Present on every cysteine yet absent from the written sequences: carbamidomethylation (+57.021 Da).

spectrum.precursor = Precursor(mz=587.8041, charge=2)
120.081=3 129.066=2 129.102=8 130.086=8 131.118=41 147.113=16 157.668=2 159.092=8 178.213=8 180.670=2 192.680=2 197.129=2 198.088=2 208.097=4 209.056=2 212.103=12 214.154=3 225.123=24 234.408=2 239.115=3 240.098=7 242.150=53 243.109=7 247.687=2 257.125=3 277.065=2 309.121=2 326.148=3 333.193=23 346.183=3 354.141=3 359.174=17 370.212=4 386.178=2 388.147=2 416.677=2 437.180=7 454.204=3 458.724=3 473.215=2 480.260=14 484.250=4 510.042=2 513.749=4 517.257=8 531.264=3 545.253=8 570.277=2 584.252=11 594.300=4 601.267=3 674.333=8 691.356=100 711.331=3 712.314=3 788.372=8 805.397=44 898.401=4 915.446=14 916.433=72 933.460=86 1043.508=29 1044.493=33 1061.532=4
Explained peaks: {"y1+ +K": 147.113, "y2+ +W": 333.193, "y3+ +F": 480.260, "y4+ +N": 594.300, "y5+ +P": 691.356, "y5++": 346.183, "y6+ +N": 805.397, "y7+ +Q": 933.460, "y8+ +Q": 1061.532, "y8++": 531.264, "b2+ +LQ": 242.150, "b3+ +Q": 370.212, "b4+ +N": 484.250, "y1-H2O+": 129.102, "y1-NH3+": 130.086, "y5-NH3+": 674.333, "y6-NH3+": 788.372, "y7-NH3+": 916.433, "y7-NH3++": 458.724, "y8-NH3+": 1044.493, "b2-NH3+": 225.123, "a2+": 214.154, "int. NP": 212.103, "int. QN": 243.109, "int. QQ": 257.125, "int. NPN": 326.148, "int. PNF": 359.174, "int. QNPN": 454.204, "int. NPNF": 473.215, "int. PNFW": 545.253, "F immonium": 120.081, "W immonium": 159.092}
What it could be:
1) LQQNPNFWK: 99%
Calculated mass: 1173.5931 Da; Share of listed intensity explained: 76%; Bonds covered: 8 of 8; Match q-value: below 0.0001; Observed mass: 1173.594 Da; Order not fixed by the main ion series: none

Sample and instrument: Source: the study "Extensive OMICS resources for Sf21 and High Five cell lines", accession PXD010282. Species listed for the study: Spodoptera frugiperda and Trichoplusia ni. Proteogenomic resource study building genome assemblies and gene predictions for the insect cell lines Sf21 (Spodoptera frugiperda) and High Five (Trichoplusia ni). Deep proteomes of each cell line were acquired to validate predicted genes; there is no experimental treatment. Experimental condition: strain: High Five; material: cells; extract: tryptic peptides, high pH reversed-phase prefractionated; method: MaxQuant Andromeda peak list, HCD FTMS. Digest: trypsin. Multiply charged fragments may be listed at their singly charged m/z, since the data were charge-deconvoluted.